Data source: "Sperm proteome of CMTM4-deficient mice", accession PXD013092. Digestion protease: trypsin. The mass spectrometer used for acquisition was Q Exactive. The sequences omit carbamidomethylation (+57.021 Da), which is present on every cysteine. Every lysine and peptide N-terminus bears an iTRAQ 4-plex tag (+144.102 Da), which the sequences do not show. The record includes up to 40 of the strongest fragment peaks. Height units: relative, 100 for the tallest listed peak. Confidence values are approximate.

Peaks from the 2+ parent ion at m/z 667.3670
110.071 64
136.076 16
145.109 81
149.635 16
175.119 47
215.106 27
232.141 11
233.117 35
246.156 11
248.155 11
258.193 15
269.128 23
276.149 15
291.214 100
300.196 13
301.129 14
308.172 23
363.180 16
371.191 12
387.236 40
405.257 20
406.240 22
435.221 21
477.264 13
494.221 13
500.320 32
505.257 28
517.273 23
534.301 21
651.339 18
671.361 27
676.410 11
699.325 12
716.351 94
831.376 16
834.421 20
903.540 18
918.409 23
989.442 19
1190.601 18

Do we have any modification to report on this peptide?
No, there is none to report.

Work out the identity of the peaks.
y1 = 291.214, y2 = 406.240, y3 = 534.301, y4 = 671.361, y5 = 834.421, b1 = 258.193, b2 = 387.236, b3 = 500.320, y3-NH3 = 517.273, imm H = 110.071, imm Y = 136.076, whole tag = 145.109

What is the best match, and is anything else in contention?
LEIYHQDK
Certainty: strong, 90%

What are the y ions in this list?
y1, y2, y3, y4 and y5.